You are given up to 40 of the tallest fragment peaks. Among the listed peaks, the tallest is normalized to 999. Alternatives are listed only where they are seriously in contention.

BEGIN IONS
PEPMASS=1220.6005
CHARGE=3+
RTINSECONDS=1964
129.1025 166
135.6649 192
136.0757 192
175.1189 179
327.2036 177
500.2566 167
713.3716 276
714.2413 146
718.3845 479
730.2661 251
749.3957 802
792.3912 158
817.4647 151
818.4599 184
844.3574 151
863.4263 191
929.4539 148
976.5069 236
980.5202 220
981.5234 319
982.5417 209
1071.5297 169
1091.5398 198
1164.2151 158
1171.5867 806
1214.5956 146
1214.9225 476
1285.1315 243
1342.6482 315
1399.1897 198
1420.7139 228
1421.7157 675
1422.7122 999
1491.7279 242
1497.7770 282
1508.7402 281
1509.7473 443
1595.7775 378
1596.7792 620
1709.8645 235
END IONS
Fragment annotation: 175.1189 = y1; 500.2566 = y4; 713.3716 = y6; 1171.5867 = y10; 1497.7770 = y13; 749.3957 = y13^2; 929.4539 = y16^2; 1071.5297 = y20^2; 1285.1315 = y25^2; 1342.6482 = y26^2; 1399.1897 = y27^2; 1491.7279 = y29^2; 792.3912 = b7; 863.4263 = b8; 976.5069 = b9; 1091.5398 = b10; 1595.7775 = y14-NH3; 1214.5956 = p-H2O^3; 1214.9225 = p-NH3^3; 327.2036 = int. PTK; 136.0757 = imm. Y; 1596.7792 = y14-NH3 13C
Sequence: GLYSEKNAIDEGGALGGAVNMDPTKPVFDVNPNNR (prob. 90%)
PTMs: none
Formula: C157H247N45O54S
Explained intensity: 55%
Source protein: TonB-dependent receptor plug (Celly_2429, F0RHI0)
Protein's organism: Cellulophaga lytica
Likely also present: SSDYNYLSSPDDIYVSQSQIR, 2+, precursor 1219.06. Ions: 718.3845 = y6; 730.2661 = b6; 980.5202 = y8; 1420.7139 = y12

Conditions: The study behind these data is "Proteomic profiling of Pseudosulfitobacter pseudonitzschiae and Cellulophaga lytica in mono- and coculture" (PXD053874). Organisms in this study: Cellulophaga lytica and Pseudosulfitobacter pseudonitzschiae. Experimental condition: material: cells from agar colonies; medium: RMAR agar (1.2% agar). The digest was prepared with trypsin. Data were collected with HCD fragmentation on Orbitrap Exploris 480.